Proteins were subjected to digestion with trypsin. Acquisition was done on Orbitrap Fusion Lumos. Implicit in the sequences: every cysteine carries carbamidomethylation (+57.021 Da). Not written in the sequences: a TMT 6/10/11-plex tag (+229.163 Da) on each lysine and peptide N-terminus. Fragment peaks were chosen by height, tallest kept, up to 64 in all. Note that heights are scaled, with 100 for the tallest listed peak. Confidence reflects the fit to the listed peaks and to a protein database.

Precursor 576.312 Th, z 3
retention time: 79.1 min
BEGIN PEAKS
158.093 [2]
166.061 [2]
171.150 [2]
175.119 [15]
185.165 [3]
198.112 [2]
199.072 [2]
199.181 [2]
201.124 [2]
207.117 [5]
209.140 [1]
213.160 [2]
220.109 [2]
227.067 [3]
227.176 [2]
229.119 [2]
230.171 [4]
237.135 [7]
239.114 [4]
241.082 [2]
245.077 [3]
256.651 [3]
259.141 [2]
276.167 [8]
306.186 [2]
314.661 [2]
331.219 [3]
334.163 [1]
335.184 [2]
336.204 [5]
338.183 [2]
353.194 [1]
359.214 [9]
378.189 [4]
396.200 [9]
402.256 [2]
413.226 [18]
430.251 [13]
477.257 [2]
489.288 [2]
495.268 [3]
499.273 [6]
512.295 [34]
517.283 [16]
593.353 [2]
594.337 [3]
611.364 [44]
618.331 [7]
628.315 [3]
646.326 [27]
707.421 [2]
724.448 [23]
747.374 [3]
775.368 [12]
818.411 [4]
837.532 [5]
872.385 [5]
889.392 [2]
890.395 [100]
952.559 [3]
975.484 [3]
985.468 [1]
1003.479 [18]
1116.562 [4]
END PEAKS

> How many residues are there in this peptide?
13 residues in total.

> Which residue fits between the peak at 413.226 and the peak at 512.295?
Delta = 99.069; match: valine (V) (residue mass 99.068).

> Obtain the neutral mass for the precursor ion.
1725.914 Da, the result of (m/z minus 1.00728) times 3.

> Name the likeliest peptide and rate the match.
- EASEEDLLVVHTR (99%)

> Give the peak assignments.
158.09 [y1-NH3], 175.12 [y1], 185.17 [LV-CO internal], 198.11 [y3-H2O 2+], 199.18 [LL-CO internal], 201.12 [DL-CO internal], 207.12 [y3 2+], 209.14 [VH-CO internal], 213.16 [LV internal], 227.07 [ED-H2O internal], 227.18 [LL internal], 229.12 [DL internal], 230.17 [whole tag], 237.14 [VH internal], 239.11 [HT internal], 245.08 [ED internal], 256.65 [y4 2+], 259.14 [y2-NH3], 276.17 [y2], 306.19 [y5 2+], 331.22 [a1], 336.20 [VVH internal], 338.18 [VHT internal], 359.21 [b1], 396.20 [y3-NH3], 402.26 [a2], 413.23 [y3], 430.25 [b2], 489.29 [a3], 495.27 [y4-NH3], 499.27 [b3-H2O], 512.30 [y4], 517.28 [b3], 593.35 [y5-H2O], 594.34 [y5-NH3], 611.36 [y5], 618.33 [a4], 628.32 [b4-H2O], 646.33 [b4], 707.42 [y6-NH3], 724.45 [y6], 747.37 [a5], 775.37 [b5], 837.53 [y7], 872.39 [b6-H2O], 890.40 [b6], 952.56 [y8], 975.48 [a7], 985.47 [b7-H2O], 1003.48 [b7], 1116.56 [b8]